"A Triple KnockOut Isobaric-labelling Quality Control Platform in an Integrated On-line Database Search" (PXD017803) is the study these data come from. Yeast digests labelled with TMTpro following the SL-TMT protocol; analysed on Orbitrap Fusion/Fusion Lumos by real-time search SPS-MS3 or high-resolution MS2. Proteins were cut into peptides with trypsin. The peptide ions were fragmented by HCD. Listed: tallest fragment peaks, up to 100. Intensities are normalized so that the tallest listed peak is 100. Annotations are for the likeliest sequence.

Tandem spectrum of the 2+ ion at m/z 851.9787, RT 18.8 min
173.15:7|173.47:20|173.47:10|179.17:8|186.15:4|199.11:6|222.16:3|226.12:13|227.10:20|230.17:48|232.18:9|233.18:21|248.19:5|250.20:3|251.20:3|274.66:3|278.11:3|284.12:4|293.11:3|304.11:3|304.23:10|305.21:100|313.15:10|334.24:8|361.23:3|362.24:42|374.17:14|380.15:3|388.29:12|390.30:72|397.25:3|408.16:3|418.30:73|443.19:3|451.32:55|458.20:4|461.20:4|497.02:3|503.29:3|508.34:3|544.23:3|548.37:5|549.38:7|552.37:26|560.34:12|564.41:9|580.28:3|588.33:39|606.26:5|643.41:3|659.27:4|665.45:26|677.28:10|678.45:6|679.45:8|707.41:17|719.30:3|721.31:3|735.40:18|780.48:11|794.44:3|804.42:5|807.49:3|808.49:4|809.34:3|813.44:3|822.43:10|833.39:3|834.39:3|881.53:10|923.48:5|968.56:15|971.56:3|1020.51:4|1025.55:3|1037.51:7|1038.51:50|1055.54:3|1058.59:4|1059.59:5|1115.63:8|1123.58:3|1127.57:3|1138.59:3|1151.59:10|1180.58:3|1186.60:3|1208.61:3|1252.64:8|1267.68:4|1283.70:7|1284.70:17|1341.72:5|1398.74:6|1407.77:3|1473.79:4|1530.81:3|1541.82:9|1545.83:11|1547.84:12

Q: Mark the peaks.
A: 451.32 -> y1, 552.37 -> y2, 665.45 -> y3, 780.48 -> y4, 881.53 -> y5, 968.56 -> y6, 1115.63 -> y7, 1341.72 -> y9, 362.24 -> b1, 588.33 -> b3, 735.40 -> b4, 822.43 -> b5, 923.48 -> b6, 1038.51 -> b7, 1151.59 -> b8, 1252.64 -> b9, 804.42 -> b5-H2O, 1020.51 -> b7-H2O, 334.24 -> a1, 560.34 -> a3, 707.41 -> a4, 794.44 -> a5, 304.11 -> internal-STD, 374.17 -> internal-PEF, 461.20 -> internal-PEFS, 677.28 -> internal-PEFSTD, 305.21 -> intact tag

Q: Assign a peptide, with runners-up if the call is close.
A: (+304.21)-GPEFSTDLTK(+304.21) (0.99)

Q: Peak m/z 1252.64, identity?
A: m/z: 1252.64 | Ion: b9 | Description: the first 9 residues (GPEFSTDLT), charge 1+

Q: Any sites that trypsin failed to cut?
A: Count: 0.

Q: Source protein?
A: Phenylalanine--tRNA ligase alpha subunit (FRS2, P15625), residues 181 to 190.